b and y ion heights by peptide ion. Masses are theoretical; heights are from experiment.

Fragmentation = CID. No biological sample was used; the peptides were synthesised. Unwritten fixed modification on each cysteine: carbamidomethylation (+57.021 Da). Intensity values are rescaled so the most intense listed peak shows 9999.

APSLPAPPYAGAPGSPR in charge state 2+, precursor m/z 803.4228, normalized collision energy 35
peak 256.129 / 300 b3
peak 272.172 / 300 y2
peak 359.204 / 300 y3
peak 369.213 / 1200 b4
peak 466.266 / 200 b5
peak 486.749 / 100 y10(2+)
peak 513.278 / 2099 y5
peak 535.275 / 7299 y11(2+)
peak 537.303 / 1600 b6
peak 584.315 / 200 y6
peak 619.320 / 3300 y13(2+)
peak 634.356 / 100 b7
peak 641.337 / 1200 y7
peak 675.862 / 1300 y14(2+)
peak 712.374 / 600 y8
peak 719.378 / 200 y15(2+)
peak 767.904 / 400 y16(2+)
peak 875.437 / 200 y9
peak 894.472 / 300 b9
peak 965.509 / 600 b10
peak 972.490 / 700 y10
peak 1022.531 / 100 b11
peak 1069.542 / 7900 y11
peak 1093.568 / 1200 b12
peak 1140.580 / 800 y12
peak 1237.632 / 9999 y13
peak 1334.674 / 200 b15
peak 1437.749 / 200 y15

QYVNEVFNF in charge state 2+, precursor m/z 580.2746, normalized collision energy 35
peak 166.086 / 1132 y1
peak 280.129 / 3208 y2
peak 391.198 / 944 b3
peak 427.198 / 6225 y3
peak 505.241 / 1132 b4
peak 526.266 / 3208 y4
peak 634.283 / 3020 b5
peak 655.309 / 755 y5
peak 733.352 / 9999 b6
peak 769.352 / 755 y6
peak 880.420 / 4528 b7
peak 994.463 / 4716 b8

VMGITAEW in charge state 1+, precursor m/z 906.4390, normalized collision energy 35
peak 288.138 / 200 b3
peak 334.140 / 500 y2
peak 401.222 / 400 b4
peak 502.269 / 1000 b5
peak 506.225 / 2199 y4
peak 573.307 / 2900 b6
peak 619.309 / 200 y5
peak 676.330 / 1200 y6
peak 702.349 / 9999 b7
peak 807.371 / 100 y7

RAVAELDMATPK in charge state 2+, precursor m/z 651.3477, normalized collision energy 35
peak 244.166 / 3999 y2
peak 345.213 / 750 y3
peak 398.251 / 500 b4
peak 479.245 / 250 b9(2+)
peak 527.294 / 1000 b5
peak 529.769 / 1750 b10(2+)
peak 547.291 / 3750 y5
peak 578.295 / 250 b11(2+)
peak 640.378 / 250 b6
peak 755.405 / 7748 b7
peak 775.402 / 500 y7
peak 886.445 / 1250 b8
peak 957.482 / 2250 b9
peak 1058.530 / 9999 b10
peak 1145.587 / 500 y11

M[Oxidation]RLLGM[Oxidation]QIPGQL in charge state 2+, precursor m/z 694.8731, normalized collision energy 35
peak 304.144 / 200 b2
peak 367.688 / 200 b6(2+)
peak 414.235 / 500 y4
peak 417.228 / 400 b3
peak 527.319 / 6098 y5
peak 530.312 / 2099 b4
peak 536.786 / 100 b9(2+)
peak 565.296 / 200 b10(2+)
peak 587.333 / 700 b5
peak 621.355 / 500 y11(2+)
peak 629.326 / 9999 b11(2+)
peak 655.377 / 1100 y6
peak 734.369 / 1200 b6
peak 802.413 / 200 y7
peak 859.434 / 1500 y8
peak 862.427 / 7299 b7
peak 972.518 / 700 y9
peak 975.511 / 1000 b8
peak 1085.602 / 300 y10
peak 1129.586 / 100 b10

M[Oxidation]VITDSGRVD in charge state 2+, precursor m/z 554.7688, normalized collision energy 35
peak 233.113 / 300 y2
peak 247.111 / 2600 b2
peak 324.651 / 500 y6(2+)
peak 360.195 / 5097 b3
peak 375.175 / 300 y7(2+)
peak 389.214 / 300 y3
peak 431.717 / 900 y8(2+)
peak 438.716 / 1800 b8(2+)
peak 446.236 / 900 y4
peak 461.243 / 1300 b4
peak 481.251 / 300 y9(2+)
peak 488.250 / 5898 b9(2+)
peak 533.268 / 4599 y5
peak 576.270 / 1000 b5
peak 648.295 / 2199 y6
peak 663.302 / 400 b6
peak 720.323 / 200 b7
peak 749.342 / 9999 y7
peak 862.427 / 8100 y8
peak 876.424 / 900 b8
peak 961.495 / 100 y9

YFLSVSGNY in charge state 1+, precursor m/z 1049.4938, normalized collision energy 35
peak 311.139 / 500 b2
peak 353.146 / 300 y3
peak 424.223 / 1100 b3
peak 440.178 / 1100 y4
peak 511.255 / 900 b4
peak 539.246 / 1899 y5
peak 610.324 / 2700 b5
peak 626.278 / 4699 y6
peak 697.356 / 1500 b6
peak 739.362 / 5097 y7
peak 754.377 / 4099 b7
peak 868.420 / 9999 b8
peak 886.430 / 1000 y8

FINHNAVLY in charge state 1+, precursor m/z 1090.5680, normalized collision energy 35
peak 512.262 / 500 b4
peak 626.305 / 1200 b5
peak 697.342 / 3000 b6
peak 716.373 / 500 y6
peak 796.410 / 8398 b7
peak 830.416 / 600 y7
peak 909.494 / 9999 b8